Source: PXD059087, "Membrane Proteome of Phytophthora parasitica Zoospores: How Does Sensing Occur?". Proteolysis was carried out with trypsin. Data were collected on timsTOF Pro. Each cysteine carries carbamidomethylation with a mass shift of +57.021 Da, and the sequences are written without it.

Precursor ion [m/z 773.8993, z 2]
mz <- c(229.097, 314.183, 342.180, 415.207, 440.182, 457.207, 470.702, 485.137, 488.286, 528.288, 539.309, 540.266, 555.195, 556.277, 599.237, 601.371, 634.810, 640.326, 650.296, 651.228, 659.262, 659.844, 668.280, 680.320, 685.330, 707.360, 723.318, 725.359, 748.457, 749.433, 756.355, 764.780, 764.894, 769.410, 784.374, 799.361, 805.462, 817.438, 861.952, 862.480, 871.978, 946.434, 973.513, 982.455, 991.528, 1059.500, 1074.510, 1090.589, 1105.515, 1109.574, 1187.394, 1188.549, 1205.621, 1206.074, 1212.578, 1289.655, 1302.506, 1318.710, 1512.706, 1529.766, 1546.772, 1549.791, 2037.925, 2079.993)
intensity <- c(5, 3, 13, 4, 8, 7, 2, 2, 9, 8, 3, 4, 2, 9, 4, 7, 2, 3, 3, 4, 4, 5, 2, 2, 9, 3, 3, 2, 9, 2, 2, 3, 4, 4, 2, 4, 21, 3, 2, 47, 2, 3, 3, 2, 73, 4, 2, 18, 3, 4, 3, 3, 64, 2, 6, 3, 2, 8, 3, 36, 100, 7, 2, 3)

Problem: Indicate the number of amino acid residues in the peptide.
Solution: 14 residues in total.

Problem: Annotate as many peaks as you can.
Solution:
991.53: y9
1205.62: y11
862.48: y8
805.46: y7
1090.59: y10
342.18: b3
488.29: y4
556.28: b5
1318.71: y12
440.18: b4-17
457.21: b4
601.37: y5
229.10: b2
799.36: b8
764.89: precursor-18^2
1188.55: b11
973.51: y9-18
314.18: a3
946.43: b9

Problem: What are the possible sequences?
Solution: NNIN(+0.98)VEGGFIEIAR (0.99)

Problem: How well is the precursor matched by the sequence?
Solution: Taking 773.8966 as the calculated m/z, the error equals +3.4 ppm.

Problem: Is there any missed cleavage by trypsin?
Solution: No, none.